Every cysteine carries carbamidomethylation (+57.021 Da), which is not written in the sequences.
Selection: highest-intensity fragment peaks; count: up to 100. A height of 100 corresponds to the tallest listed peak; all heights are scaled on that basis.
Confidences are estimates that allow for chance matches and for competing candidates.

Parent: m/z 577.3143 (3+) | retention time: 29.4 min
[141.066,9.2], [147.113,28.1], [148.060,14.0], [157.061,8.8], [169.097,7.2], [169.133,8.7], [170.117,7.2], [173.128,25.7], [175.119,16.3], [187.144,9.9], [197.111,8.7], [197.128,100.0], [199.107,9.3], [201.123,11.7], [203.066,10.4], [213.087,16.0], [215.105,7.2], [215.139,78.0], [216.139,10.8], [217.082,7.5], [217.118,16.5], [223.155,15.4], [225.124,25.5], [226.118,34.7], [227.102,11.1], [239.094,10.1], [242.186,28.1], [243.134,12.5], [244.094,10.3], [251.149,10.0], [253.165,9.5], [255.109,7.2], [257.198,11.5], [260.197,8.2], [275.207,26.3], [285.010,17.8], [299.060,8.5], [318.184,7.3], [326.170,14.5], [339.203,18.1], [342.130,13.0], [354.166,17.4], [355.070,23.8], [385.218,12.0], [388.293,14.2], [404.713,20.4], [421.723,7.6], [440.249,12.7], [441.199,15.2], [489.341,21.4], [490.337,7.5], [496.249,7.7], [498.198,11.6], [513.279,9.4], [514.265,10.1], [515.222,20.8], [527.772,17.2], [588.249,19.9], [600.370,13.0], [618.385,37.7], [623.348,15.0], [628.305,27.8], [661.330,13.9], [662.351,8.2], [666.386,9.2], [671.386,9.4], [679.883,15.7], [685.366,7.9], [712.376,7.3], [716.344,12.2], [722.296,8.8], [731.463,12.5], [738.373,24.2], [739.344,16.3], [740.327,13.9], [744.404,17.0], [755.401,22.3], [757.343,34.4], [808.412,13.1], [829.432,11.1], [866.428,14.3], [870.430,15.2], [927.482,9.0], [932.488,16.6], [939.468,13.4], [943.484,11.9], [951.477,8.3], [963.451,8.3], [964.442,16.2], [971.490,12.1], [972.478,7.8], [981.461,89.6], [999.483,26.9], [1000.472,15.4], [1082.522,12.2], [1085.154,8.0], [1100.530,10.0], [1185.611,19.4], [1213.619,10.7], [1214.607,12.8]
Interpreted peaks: 981.461 b8-18; 215.139 a2; 618.385 y5; 147.113 y1; 999.483 b8; 275.207 y2; 225.124 b2-18; 738.373 b6-18; 489.341 y4; 515.222 int. RDQD; 354.166 b3-18; 744.404 y12(2+); 679.883 y11(2+); 623.348 y10(2+); 866.428 b7-18; 388.293 y3; 600.370 y5-18; 243.134 b2; 731.463 y6; 385.218 int. LRD; 257.198 y2-18; 514.265 int. ELRD; 513.279 int. LRDQ
Top hit: ELELRDQDIETLKK
Probability: 0.99
Other candidates: none found
PTMs: none
Calculated monoisotopic mass: 1728.9258 Da
Matched intensity: 34%
Bonds covered: 9 of 13
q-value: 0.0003
Protein match: Endoplasmic reticulum transmembrane protein (MMYC01_202908, A0A175W9J1)
Protein positions: 170-183
Observed mass: 1728.921 Da
Stretches of unproven order: E1-L2, R5-D8

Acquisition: Source species: Madurella mycetomatis. Proteolysis was carried out with trypsin. Instrument = Q Exactive; fragmentation = HCD.